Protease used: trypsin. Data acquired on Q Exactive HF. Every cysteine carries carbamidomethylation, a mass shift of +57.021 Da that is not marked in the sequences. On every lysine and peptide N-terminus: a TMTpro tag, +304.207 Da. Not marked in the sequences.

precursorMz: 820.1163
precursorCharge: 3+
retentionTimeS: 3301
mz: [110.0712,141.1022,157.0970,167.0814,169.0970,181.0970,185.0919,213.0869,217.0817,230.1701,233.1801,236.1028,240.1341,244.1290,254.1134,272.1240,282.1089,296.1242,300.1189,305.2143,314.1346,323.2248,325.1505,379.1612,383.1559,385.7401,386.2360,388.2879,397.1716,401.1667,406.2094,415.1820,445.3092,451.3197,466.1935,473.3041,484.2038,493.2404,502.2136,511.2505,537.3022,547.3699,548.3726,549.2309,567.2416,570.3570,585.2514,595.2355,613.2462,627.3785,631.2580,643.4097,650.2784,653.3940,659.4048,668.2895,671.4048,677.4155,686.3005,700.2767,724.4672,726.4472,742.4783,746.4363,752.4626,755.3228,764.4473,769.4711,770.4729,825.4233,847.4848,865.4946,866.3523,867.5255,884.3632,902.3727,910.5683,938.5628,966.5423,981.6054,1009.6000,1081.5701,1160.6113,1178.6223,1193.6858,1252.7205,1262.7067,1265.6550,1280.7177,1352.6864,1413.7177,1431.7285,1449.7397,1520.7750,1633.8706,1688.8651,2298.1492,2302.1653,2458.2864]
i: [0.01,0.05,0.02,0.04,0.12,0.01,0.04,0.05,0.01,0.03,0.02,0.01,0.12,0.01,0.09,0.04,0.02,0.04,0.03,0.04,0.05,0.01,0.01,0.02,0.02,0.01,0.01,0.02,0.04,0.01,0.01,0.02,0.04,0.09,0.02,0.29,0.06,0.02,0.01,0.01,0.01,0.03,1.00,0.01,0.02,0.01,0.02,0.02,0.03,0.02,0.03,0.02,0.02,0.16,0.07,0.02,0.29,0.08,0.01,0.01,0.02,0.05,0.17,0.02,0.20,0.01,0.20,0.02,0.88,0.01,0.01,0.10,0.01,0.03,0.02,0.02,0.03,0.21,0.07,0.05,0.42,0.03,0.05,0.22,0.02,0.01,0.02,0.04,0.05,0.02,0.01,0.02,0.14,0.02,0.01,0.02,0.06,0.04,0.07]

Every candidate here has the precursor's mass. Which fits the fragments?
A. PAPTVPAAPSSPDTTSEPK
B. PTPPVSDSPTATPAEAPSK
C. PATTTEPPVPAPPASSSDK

Select A (PAPTVPAAPSSPDTTSEPK). b and y ions matched: 22 for A, 1 for B and 2 for C.

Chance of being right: 99%
Identified fragments:
451.3197  y1
548.3726  y2
677.4155  y3
764.4473  y4
865.4946  y5
966.5423  y6
1081.5701  y7
1178.6223  y8
1265.6550  y9
1352.6864  y10
1449.7397  y11
1520.7750  y12
1688.8651  y14
473.3041  b2
570.3570  b3
671.4048  b4
770.4729  b5
867.5255  b6
938.5628  b7
1009.6000  b8
1193.6858  b10
1280.7177  b11
659.4048  y3-H2O
746.4363  y4-H2O
847.4848  y5-H2O
1160.6113  y8-H2O
1431.7285  y11-H2O
653.3940  b4-H2O
752.4626  b5-H2O
1262.7067  b11-H2O
445.3092  a2
643.4097  a4
742.4783  a5
910.5683  a7
981.6054  a8
1252.7205  a11
141.1022  int. AP-CO
157.0970  int. PS-CO
167.0814  int. PS-H2O
169.0970  int. AP
185.0919  int. PS
213.0869  int. PD
217.0817  int. DT
240.1341  int. PAA
254.1134  int. PSS-H2O
272.1240  int. PSS
282.1089  int. SPD-H2O
296.1242  int. PDT-H2O
300.1189  int. SPD
314.1346  int. PDT
401.1667  int. SPDT
415.1820  int. PDTT
484.2038  int. PSSPD
502.2136  int. PDTTS
511.2505  int. PAAPSS
537.3022  int. PTVPAA
585.2514  int. PSSPDT
631.2580  int. PDTTSE
305.2143  cleaved tag